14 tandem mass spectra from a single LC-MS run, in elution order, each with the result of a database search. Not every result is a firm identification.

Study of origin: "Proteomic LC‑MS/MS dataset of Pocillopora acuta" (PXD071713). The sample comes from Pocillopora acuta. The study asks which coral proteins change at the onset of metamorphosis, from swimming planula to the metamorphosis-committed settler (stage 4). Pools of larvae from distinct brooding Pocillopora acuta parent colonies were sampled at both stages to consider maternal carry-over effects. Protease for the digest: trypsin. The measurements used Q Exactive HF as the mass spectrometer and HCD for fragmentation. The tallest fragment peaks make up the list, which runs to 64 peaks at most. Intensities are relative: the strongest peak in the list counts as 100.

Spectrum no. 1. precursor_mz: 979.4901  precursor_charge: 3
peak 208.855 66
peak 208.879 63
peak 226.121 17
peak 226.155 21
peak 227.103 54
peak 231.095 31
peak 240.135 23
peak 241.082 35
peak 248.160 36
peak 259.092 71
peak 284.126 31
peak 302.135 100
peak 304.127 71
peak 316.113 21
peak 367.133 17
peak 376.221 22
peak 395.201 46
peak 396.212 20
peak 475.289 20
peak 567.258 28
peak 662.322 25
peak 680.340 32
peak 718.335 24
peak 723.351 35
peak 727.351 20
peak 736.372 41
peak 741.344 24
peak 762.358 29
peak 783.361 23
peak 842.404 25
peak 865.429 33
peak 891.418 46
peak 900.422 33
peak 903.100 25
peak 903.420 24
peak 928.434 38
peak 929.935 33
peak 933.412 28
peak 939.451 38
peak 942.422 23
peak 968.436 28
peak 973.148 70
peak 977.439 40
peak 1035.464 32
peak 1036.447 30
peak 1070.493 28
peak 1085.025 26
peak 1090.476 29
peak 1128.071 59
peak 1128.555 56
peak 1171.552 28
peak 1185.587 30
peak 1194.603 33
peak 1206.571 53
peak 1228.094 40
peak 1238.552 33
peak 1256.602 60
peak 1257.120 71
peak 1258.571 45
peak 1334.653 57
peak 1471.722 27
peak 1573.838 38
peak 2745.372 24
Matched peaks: [(248.160, "y(2)"), (376.221, "y(3)"), (475.289, "y(4)"), (1206.571, "y(11)"), (1471.722, "y(13)"), (736.372, "y(13) 2+"), (1085.025, "y(20) 2+"), (1128.555, "y(21) 2+"), (1257.120, "y(24) 2+"), (567.258, "b(6)"), (284.126, "b(6) 2+"), (680.340, "b(7)"), (865.429, "b(17) 2+"), (929.935, "b(18) 2+"), (662.322, "b(7)-H2O"), (903.420, "b(10)-H2O"), (973.148, "precursor-H2O 3+"), (367.133, "int. DGHG"), (395.201, "int. HKE")]
Likeliest peptide: IDGHGSISGPN[Deamidated]EVTVHKEDGSTEIVQTK as its M+1 isotope
Confidence: 0.85
PTMs: deamidation on N11
Explained intensity: 30%
Order not shown by the fragments: I1-H4, G5-S6, G9-V15, H16-K17, D19-I24, T27-K28

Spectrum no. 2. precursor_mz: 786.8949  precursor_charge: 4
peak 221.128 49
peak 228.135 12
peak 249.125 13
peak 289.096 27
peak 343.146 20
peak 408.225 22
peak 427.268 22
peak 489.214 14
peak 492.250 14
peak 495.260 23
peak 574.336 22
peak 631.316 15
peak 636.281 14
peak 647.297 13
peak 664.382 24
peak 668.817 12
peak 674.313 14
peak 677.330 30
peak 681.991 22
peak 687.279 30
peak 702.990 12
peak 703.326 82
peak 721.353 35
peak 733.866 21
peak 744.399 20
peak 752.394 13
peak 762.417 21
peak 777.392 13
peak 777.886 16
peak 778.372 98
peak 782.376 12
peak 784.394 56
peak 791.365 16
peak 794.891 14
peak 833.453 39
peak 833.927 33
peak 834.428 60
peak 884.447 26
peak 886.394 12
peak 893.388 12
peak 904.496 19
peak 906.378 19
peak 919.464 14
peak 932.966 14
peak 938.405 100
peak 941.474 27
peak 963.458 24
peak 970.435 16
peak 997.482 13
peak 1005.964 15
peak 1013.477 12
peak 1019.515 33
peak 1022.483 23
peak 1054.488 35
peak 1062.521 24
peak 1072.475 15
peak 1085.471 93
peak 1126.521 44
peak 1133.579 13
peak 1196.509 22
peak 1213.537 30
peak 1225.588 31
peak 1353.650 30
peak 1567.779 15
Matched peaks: [(492.250, "y(4)"), (777.392, "y(6)"), (834.428, "y(7)"), (963.458, "y(8)"), (1126.521, "y(9)"), (1225.588, "y(10)"), (1353.650, "y(11)"), (677.330, "y(11) 2+"), (733.866, "y(12) 2+"), (1567.779, "y(13)"), (784.394, "y(13) 2+"), (833.927, "y(14) 2+"), (884.447, "y(15) 2+"), (941.474, "y(16) 2+"), (1062.521, "y(18) 2+"), (427.268, "b(4)"), (574.336, "b(5)"), (762.417, "b(7)"), (833.453, "b(8)"), (904.496, "b(9)"), (1019.515, "b(10)"), (631.316, "b(12) 2+"), (668.817, "y(11)-NH3 2+"), (752.394, "y(13)-CH4SO 2+"), (932.966, "y(16)-NH3 2+"), (744.399, "b(7)-H2O"), (408.225, "b(8)-H2O 2+"), (228.135, "int. QV")]
Likeliest peptide: KAQVFSTAADNQNTVTIQVYEGERPM[Oxidation]TK as its M+2 isotope
Confidence: 0.95
PTMs: oxidation on M26
Explained intensity: 42%
Order not shown by the fragments: K1-V4, S6-T7, N11-Q12, E23-R24, P25-K28

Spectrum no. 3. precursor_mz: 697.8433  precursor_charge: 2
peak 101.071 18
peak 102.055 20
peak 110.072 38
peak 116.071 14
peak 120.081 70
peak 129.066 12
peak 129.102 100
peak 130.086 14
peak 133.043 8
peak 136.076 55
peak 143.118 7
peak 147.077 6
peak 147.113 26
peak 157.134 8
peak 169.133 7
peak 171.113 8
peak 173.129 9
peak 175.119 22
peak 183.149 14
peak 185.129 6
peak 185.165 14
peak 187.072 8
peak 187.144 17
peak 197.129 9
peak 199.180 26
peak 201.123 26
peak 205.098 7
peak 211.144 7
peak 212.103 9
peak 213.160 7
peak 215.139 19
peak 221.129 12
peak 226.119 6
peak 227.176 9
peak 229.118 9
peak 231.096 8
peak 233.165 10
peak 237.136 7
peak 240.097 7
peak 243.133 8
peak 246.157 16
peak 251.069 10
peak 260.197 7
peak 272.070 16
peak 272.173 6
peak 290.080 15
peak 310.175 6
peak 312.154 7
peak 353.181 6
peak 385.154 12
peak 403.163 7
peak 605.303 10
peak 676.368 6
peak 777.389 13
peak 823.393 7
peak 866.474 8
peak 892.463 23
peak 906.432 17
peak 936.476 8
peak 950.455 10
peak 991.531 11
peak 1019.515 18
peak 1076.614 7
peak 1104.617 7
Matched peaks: [(147.113, "y(1)"), (260.197, "y(2)"), (892.463, "y(8)"), (991.531, "y(9)"), (1104.617, "y(10)"), (290.080, "b(2)"), (403.163, "b(3)"), (129.102, "y(1)-H2O"), (130.086, "y(1)-NH3"), (272.070, "b(2)-H2O"), (385.154, "b(3)-H2O"), (102.055, "a(1)"), (133.043, "imm. C(cam)")]
Likeliest peptide: EC[Carbamidomethyl]LVSEDISTLK as its M+1 isotope
Confidence: 0.80

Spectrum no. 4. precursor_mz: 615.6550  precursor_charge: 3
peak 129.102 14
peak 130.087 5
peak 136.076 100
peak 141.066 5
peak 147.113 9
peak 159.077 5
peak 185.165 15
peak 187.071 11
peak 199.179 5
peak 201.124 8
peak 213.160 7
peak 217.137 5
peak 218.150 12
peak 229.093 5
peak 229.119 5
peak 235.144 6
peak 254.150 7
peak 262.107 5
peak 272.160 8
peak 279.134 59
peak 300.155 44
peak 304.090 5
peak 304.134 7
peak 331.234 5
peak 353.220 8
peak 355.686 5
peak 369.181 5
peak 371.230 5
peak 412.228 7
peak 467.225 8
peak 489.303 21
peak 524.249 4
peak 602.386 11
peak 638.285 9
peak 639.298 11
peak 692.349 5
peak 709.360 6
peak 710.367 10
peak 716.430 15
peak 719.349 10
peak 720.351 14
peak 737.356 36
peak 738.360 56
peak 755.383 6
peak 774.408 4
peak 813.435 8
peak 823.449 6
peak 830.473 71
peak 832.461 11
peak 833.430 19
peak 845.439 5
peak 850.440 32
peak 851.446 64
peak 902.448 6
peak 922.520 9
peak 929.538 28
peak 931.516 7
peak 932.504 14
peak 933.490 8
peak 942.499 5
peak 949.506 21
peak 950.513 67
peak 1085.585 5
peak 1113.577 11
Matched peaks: [(147.113, "y(1)"), (774.408, "y(7)"), (845.439, "y(8)"), (942.499, "y(9)"), (201.124, "b(2)"), (755.383, "b(7)"), (902.448, "b(8)"), (129.102, "y(1)-H2O"), (130.087, "y(1)-NH3"), (738.360, "b(7)-NH3")]
Likeliest peptide: SIFHGVNFPADGPVMKK as its M+1 isotope
Confidence: 0.70

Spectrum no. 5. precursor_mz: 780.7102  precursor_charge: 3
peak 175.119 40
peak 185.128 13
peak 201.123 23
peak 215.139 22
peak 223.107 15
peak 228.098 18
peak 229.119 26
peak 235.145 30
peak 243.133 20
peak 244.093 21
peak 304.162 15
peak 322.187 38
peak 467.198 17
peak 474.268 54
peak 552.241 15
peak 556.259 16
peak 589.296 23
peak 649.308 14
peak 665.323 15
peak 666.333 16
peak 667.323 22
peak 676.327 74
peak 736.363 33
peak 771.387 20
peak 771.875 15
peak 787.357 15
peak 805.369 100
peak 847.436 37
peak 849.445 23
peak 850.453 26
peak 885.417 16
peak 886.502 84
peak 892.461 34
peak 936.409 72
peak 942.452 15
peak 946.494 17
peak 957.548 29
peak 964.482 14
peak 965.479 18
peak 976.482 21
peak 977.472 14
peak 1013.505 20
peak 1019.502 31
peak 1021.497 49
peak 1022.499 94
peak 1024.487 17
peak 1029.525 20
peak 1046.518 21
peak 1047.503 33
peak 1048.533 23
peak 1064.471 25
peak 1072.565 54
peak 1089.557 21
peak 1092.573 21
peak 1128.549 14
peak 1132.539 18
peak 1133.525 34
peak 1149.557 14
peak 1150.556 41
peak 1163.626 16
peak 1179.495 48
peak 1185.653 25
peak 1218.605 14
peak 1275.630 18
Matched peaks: [(175.119, "y(1)"), (304.162, "y(2)"), (474.268, "y(4)"), (589.296, "y(5)"), (676.327, "y(6)"), (805.369, "y(7)"), (936.409, "y(8)"), (1064.471, "y(9)"), (1179.495, "y(10)"), (946.494, "b(8)"), (787.357, "y(7)-H2O"), (1029.525, "b(9)-H2O"), (235.145, "a(2)"), (556.259, "int. PLTED")]
Likeliest peptide: YVKPLTEDTLDQMESDGIER as its M+1 isotope
Confidence: 0.99
PTMs: none
Explained intensity: 30%
Order not shown by the fragments: Y1-D8, T9-L10, G17-I18

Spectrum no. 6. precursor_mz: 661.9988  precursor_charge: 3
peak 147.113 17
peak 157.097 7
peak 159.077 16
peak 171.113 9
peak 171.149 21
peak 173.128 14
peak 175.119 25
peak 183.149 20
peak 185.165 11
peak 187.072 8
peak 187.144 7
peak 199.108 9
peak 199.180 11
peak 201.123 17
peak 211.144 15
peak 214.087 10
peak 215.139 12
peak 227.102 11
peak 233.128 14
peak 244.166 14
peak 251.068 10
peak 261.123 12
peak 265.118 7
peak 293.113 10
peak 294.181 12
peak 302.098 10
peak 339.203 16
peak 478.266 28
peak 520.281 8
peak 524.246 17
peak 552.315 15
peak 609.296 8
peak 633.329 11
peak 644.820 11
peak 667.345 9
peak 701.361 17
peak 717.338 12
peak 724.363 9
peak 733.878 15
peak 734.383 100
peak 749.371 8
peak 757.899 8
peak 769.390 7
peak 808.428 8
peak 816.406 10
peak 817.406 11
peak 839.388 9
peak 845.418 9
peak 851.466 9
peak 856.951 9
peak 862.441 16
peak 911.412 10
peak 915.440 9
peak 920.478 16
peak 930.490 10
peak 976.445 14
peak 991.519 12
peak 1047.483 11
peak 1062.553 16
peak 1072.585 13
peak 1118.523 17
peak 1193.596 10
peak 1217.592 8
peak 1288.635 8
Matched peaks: [(175.119, "y(1)"), (633.329, "y(6)"), (734.383, "y(7)"), (920.478, "y(9)"), (991.519, "y(10)"), (1062.553, "y(11)"), (1193.596, "y(12)"), (609.296, "y(18) 3+"), (157.097, "b(2)")]
Likeliest peptide: GVTSEAMLMAASVTGTDGKR as its M+2 isotope
Confidence: 0.90
PTMs: none
Explained intensity: 24%
Order not shown by the fragments: G1-V2, T3-L8, S12-V13, G15-K19
Another precursor seems to contribute: VTTGYEPYPLQPIYGER (3+, m/z 661.67): b(2) 201.123, y(4) 524.246, y(7) 862.441, b(8) 911.412, y(9) 1072.585

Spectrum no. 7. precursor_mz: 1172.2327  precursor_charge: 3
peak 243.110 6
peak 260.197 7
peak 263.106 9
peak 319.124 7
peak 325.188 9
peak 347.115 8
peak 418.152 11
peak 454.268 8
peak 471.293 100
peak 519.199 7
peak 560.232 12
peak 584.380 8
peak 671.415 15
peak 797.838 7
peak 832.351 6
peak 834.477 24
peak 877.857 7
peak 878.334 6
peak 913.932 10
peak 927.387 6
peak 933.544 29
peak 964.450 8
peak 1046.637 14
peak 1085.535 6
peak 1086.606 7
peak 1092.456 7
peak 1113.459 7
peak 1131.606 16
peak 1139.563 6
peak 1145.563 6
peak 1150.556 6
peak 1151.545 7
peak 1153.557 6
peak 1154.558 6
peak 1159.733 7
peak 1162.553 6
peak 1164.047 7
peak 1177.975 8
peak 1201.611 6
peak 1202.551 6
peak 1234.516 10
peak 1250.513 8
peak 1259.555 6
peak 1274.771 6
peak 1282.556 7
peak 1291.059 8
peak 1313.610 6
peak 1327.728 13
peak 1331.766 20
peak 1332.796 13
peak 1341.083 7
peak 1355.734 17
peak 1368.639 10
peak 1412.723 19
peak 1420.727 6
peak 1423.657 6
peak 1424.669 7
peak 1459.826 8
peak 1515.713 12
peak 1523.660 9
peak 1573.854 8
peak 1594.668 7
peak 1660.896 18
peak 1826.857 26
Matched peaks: [(260.197, "y(2)"), (471.293, "y(4)"), (584.380, "y(5)"), (671.415, "y(6)"), (834.477, "y(7)"), (933.544, "y(8)"), (1046.637, "y(9)"), (1331.766, "y(12)"), (1459.826, "y(13)"), (1573.854, "y(14)"), (1660.896, "y(15)"), (560.232, "b(5)"), (1113.459, "b(10)"), (1250.513, "b(11)"), (1594.668, "b(14)"), (797.838, "b(14) 2+"), (877.857, "b(15) 2+"), (927.387, "b(16) 2+"), (1177.975, "b(21) 2+"), (1234.516, "b(22) 2+"), (1291.059, "b(23) 2+"), (454.268, "y(4)-NH3"), (1282.556, "b(23)-NH3 2+"), (1150.556, "precursor-CH4SO 3+"), (243.110, "int. NQ"), (325.188, "int. IPN")]
Likeliest peptide: SKNDDSGM[Oxidation]VYHC[Carbamidomethyl]LAC[Carbamidomethyl]VSNQGDLIVYSIPNLK as its M+1 isotope
Confidence: 0.90
PTMs: oxidation on M8, carbamidomethylation on C12 and carbamidomethylation on C15
Explained intensity: 52%
Order not shown by the fragments: S1-D5, S6-Y10, C12-A14, G20-D21, P28-N29, L30-K31

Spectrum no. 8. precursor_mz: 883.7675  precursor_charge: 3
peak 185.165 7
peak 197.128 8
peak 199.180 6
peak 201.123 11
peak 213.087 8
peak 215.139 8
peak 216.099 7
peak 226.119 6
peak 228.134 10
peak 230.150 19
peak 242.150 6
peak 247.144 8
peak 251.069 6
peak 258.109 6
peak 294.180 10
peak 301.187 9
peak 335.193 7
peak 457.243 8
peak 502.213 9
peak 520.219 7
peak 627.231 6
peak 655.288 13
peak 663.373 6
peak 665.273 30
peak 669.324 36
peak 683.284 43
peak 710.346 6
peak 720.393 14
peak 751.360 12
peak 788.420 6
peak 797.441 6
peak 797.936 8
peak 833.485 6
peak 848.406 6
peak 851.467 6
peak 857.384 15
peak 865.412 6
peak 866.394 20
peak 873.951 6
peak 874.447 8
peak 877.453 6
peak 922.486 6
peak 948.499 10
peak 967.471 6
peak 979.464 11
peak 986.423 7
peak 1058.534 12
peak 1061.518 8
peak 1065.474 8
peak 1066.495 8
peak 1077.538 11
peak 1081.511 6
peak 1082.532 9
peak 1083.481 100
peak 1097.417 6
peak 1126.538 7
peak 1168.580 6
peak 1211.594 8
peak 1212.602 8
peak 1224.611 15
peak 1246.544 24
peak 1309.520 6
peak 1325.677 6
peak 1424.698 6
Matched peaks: [(335.193, "y(3)"), (663.373, "y(6)"), (720.393, "y(7)"), (833.485, "y(8)"), (948.499, "y(9)"), (1077.538, "y(10)"), (1224.611, "y(11)"), (1081.511, "b(10)"), (1424.698, "b(13)"), (230.150, "y(2)-H2O"), (1211.594, "y(22)-H2O 2+"), (848.406, "b(8)-H2O")]
Likeliest peptide: AHILMNGESQETLFEDIGSQISTK as its M+1 isotope
Confidence: 0.90
PTMs: none
Explained intensity: 16%
Order not shown by the fragments: A1-Q10, E11-L13, S19-I21, S22-K24

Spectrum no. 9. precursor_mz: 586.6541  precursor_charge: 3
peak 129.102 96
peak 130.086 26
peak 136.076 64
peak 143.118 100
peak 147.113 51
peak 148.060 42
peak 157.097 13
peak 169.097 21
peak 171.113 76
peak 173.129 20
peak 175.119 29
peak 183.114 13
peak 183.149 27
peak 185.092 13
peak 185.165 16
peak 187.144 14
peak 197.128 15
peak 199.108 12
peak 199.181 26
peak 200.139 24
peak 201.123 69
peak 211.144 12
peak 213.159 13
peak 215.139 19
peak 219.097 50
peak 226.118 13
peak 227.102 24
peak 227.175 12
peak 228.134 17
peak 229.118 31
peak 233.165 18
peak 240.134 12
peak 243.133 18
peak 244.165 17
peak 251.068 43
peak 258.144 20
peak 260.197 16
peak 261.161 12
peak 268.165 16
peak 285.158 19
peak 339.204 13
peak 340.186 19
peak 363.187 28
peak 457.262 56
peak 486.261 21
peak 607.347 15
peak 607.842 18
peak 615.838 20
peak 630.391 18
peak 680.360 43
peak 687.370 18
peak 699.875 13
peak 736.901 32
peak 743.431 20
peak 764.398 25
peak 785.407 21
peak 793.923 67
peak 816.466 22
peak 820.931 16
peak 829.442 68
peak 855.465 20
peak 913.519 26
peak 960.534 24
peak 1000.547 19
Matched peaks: [(147.113, "y(1)"), (363.187, "y(3)"), (615.838, "y(10) 2+"), (680.360, "y(11) 2+"), (736.901, "y(12) 2+"), (793.923, "y(13) 2+"), (829.442, "y(14) 2+"), (171.113, "b(2)"), (285.158, "b(3)"), (129.102, "y(1)-H2O"), (130.086, "y(1)-NH3"), (258.144, "y(2)-H2O"), (785.407, "y(13)-NH3 2+"), (820.931, "y(14)-NH3 2+"), (143.118, "a(2)")]
Likeliest peptide: VANLEEQIRELVSEK as its M+1 isotope
Confidence: 0.99
PTMs: none
Explained intensity: 38%
Order not shown by the fragments: E6-V12, S13-E14

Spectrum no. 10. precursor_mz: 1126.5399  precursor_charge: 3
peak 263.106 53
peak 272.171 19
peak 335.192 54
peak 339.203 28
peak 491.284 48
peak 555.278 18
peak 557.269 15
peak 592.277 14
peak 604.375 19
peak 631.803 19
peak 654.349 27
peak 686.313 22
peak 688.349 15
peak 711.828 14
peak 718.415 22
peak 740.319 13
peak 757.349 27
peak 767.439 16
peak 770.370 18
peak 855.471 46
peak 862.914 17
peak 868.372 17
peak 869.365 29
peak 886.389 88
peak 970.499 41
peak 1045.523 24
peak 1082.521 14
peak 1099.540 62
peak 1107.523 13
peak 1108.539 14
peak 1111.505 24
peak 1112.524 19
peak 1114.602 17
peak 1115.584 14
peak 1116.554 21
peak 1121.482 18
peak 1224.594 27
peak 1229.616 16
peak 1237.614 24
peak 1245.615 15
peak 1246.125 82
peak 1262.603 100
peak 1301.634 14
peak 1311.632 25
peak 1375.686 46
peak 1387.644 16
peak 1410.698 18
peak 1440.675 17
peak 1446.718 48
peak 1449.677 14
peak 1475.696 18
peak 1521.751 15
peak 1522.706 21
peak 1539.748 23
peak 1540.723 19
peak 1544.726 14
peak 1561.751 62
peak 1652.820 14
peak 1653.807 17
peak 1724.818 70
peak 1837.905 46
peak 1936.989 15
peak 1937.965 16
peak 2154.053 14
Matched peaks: [(335.192, "y(3)"), (491.284, "y(5)"), (604.375, "y(6)"), (718.415, "y(7)"), (855.471, "y(8)"), (970.499, "y(9)"), (1099.540, "y(10)"), (1262.603, "y(11)"), (631.803, "y(11) 2+"), (1375.686, "y(12)"), (688.349, "y(12) 2+"), (1446.718, "y(13)"), (1561.751, "y(14)"), (1724.818, "y(15)"), (862.914, "y(15) 2+"), (1837.905, "y(16)"), (1246.125, "y(22) 2+"), (1410.698, "y(25) 2+"), (1107.523, "y(29) 3+"), (1540.723, "b(14)"), (1653.807, "b(15)"), (1082.521, "y(10)-NH3"), (1544.726, "y(14)-NH3"), (1237.614, "y(22)-NH3 2+"), (1301.634, "y(23)-H2O 2+"), (740.319, "b(7)-H2O"), (869.365, "b(8)-H2O"), (1522.706, "b(14)-H2O"), (272.171, "a(3)"), (339.203, "int. PQL")]
Likeliest peptide: GKNEEEAEPQLS[Dehydrated]VM[Oxidation]LYDALYEDHNIGVSTK
Confidence: 0.25
Next best: GKNEEE[Dehydrated]AEPQLSVM[Oxidation]LYDALYEDHNIGVSTK (0.20); GKNE[Dehydrated]EEAEPQLSVM[Oxidation]LYDALYEDHNIGVSTK (0.15); GKNEE[Dehydrated]EAEPQLSVM[Oxidation]LYDALYEDHNIGVSTK (0.15)
Localization is not certain.

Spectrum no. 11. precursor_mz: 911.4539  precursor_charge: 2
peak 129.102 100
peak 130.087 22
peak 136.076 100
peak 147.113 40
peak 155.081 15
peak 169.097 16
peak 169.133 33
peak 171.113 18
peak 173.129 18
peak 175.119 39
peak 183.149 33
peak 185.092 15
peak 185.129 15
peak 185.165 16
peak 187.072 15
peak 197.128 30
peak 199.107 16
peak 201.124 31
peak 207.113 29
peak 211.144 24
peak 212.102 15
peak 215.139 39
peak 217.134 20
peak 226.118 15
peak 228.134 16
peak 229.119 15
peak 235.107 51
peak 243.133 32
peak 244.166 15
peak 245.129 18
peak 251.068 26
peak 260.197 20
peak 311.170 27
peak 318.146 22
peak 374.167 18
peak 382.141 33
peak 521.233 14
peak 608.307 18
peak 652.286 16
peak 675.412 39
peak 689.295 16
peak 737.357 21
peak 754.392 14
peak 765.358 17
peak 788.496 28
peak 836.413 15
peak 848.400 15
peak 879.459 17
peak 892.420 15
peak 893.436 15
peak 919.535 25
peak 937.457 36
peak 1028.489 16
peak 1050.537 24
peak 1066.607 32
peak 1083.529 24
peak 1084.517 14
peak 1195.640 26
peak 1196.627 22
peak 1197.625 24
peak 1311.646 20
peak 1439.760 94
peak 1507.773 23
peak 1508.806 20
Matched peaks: [(147.113, "y(1)"), (260.197, "y(2)"), (675.412, "y(7)"), (788.496, "y(8)"), (919.535, "y(9)"), (1066.607, "y(10)"), (1195.640, "y(11)"), (1439.760, "y(13)"), (235.107, "b(2)"), (382.141, "b(3)"), (129.102, "y(1)-H2O"), (130.087, "y(1)-NH3"), (318.146, "b(3)-CH4SO"), (207.113, "a(2)"), (136.076, "imm. Y")]
Likeliest peptide: AYM[Oxidation]PFEFMLGTGTVIK as its M+1 isotope
Confidence: 0.99
PTMs: oxidation on M3
Explained intensity: 40%
Order not shown by the fragments: A1-Y2, P4-F5, G10-V14

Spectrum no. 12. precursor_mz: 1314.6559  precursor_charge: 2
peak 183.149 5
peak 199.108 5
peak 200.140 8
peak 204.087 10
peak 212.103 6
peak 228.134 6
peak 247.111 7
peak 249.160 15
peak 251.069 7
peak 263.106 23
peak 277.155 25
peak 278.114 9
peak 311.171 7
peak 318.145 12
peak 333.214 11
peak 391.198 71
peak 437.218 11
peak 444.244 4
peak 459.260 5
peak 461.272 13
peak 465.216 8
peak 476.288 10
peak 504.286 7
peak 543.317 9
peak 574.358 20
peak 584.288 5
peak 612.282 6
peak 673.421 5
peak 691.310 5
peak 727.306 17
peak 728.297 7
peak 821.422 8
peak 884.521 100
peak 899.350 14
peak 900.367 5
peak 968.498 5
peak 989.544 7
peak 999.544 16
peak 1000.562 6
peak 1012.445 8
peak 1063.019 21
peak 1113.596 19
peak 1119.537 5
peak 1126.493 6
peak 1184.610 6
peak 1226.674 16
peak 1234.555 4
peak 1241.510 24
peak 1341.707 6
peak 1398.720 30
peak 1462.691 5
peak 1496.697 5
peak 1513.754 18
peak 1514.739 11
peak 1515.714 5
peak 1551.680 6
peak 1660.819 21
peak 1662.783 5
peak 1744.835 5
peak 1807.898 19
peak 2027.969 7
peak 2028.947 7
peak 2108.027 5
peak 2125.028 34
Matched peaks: [(333.214, "y(3)"), (461.272, "y(4)"), (574.358, "y(5)"), (673.421, "y(6)"), (884.521, "y(8)"), (999.544, "y(9)"), (1113.596, "y(10)"), (1226.674, "y(11)"), (1341.707, "y(12)"), (1398.720, "y(13)"), (1513.754, "y(14)"), (1660.819, "y(15)"), (1807.898, "y(16)"), (2027.969, "y(18)"), (2125.028, "y(19)"), (1063.019, "y(19) 2+"), (228.134, "b(2)"), (391.198, "b(3)"), (504.286, "b(4)"), (821.422, "b(7)"), (968.498, "b(8)"), (1515.714, "b(13)"), (444.244, "y(4)-NH3"), (2108.027, "y(19)-NH3"), (200.140, "a(2)"), (476.288, "a(4)"), (212.103, "int. PN"), (249.160, "int. YL-CO"), (277.155, "int. YL"), (278.114, "int. NY"), (311.171, "int. PNV"), (318.145, "int. PGY"), (465.216, "int. PGYF"), (612.282, "int. PGYFF"), (727.306, "int. PGYFFD")]
Likeliest peptide: LNYLPGYFFDGDINDPNVLQSVK
Confidence: 0.75

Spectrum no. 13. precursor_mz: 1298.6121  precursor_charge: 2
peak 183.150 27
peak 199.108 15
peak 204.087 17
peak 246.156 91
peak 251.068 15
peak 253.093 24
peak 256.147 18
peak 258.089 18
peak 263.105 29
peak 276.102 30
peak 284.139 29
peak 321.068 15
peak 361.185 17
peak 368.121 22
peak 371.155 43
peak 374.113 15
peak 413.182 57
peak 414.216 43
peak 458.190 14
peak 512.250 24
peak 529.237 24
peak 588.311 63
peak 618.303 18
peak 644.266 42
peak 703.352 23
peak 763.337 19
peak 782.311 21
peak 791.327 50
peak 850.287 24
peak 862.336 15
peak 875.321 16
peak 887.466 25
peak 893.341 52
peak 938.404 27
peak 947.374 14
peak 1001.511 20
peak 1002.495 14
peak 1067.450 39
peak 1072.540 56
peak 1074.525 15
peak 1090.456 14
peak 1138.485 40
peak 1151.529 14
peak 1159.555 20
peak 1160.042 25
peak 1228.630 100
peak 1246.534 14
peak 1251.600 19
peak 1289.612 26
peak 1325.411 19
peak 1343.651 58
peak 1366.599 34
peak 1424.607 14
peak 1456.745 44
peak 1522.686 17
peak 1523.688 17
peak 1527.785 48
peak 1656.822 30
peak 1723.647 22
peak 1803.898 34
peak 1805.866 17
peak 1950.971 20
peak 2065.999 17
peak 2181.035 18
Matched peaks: [(246.156, "y(2)"), (361.185, "y(3)"), (588.311, "y(5)"), (887.466, "y(8)"), (1001.511, "y(9)"), (1072.540, "y(10)"), (1228.630, "y(12)"), (1343.651, "y(13)"), (1456.745, "y(14)"), (1527.785, "y(15)"), (1656.822, "y(16)"), (1803.898, "y(17)"), (1950.971, "y(18)"), (2065.999, "y(19)"), (2181.035, "y(20)"), (1159.555, "y(21) 2+"), (414.216, "b(3)"), (529.237, "b(4)"), (644.266, "b(5)"), (791.327, "b(6)"), (938.404, "b(7)"), (1067.450, "b(8)"), (1138.485, "b(9)"), (1366.599, "b(11)"), (1522.686, "b(13)"), (253.093, "int. HD"), (263.105, "int. DF"), (368.121, "int. HDD"), (458.190, "int. DNID"), (1523.688, "b(13) 13C")]
Likeliest peptide: IYHDDFFEALDGVANALDNIDAR as its M+2 isotope
Confidence: 0.99
PTMs: none
Explained intensity: 59%
Order not shown by the fragments: I1-Y2, G12-V13, A16-D18, N19-I20, A22-R23

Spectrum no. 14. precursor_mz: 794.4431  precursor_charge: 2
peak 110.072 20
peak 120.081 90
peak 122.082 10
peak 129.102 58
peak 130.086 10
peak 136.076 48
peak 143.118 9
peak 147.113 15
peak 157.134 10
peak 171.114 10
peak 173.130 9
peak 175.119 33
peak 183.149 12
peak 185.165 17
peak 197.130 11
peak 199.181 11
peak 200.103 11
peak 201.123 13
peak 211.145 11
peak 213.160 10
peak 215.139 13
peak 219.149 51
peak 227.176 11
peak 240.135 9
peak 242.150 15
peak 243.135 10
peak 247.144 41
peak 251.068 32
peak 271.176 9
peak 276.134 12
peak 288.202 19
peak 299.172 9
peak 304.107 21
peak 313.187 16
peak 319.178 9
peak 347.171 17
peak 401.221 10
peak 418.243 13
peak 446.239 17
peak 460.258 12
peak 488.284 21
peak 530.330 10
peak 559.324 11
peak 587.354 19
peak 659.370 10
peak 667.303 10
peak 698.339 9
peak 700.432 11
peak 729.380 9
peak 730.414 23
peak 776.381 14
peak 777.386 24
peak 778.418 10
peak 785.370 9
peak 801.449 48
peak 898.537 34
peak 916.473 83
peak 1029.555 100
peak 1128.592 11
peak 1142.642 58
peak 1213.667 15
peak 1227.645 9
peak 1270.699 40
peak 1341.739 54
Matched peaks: [(175.119, "y(1)"), (288.202, "y(2)"), (530.330, "y(4)"), (659.370, "y(5)"), (730.414, "y(6)"), (801.449, "y(7)"), (916.473, "y(8)"), (1029.555, "y(9)"), (1142.642, "y(10)"), (1213.667, "y(11)"), (1270.699, "y(12)"), (1341.739, "y(13)"), (247.144, "b(2)"), (446.239, "b(5)"), (559.324, "b(6)"), (271.176, "y(2)-NH3"), (219.149, "a(2)"), (418.243, "a(5)"), (199.181, "int. LL-CO"), (200.103, "int. AGA"), (215.139, "int. EL-CO"), (227.176, "int. LL"), (242.150, "int. GAL"), (243.135, "int. EL"), (276.134, "int. FAG"), (313.187, "int. AGAL"), (347.171, "int. FAGA"), (120.081, "imm. F")]
Likeliest peptide: VFAGALLDAAEELLR
Confidence: 0.99
PTMs: none
Explained intensity: 60%
Order not shown by the fragments: V1-F2, E12-L13